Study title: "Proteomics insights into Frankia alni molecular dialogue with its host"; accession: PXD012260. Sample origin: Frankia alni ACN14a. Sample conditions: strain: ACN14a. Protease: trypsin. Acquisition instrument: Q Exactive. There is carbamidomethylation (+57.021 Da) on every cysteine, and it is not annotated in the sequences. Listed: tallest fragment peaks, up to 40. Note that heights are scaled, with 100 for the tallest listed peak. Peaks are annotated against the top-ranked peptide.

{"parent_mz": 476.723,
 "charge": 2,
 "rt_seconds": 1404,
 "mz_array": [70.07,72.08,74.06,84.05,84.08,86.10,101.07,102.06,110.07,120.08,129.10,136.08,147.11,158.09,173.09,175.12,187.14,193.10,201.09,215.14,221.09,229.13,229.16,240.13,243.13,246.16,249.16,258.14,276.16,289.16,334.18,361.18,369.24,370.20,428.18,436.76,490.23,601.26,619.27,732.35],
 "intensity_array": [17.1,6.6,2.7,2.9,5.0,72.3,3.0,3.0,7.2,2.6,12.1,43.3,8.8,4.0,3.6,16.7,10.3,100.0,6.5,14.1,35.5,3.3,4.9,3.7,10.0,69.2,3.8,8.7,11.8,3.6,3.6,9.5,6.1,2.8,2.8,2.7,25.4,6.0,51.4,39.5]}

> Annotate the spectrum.
y1 = 175.12, y2 = 246.16, y3 = 361.18, y4 = 490.23, y5 = 619.27, y6 = 732.35, b2 = 221.09, b3 = 334.18, y1-NH3 = 158.09, y2-NH3 = 229.13, y5-H2O = 601.26, a2 = 193.10, internal-LE-CO = 215.14, internal-LE = 243.13, imm E-H2O = 84.05, imm L/I = 86.10, imm E = 102.06, imm Y = 136.08

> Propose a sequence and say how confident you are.
GYLEEDAR
ID confidence: 99%

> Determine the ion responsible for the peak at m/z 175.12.
What appears at m/z 175.12 is y1, namely the last residue (R), charge 1+.

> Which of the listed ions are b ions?
b2 and b3.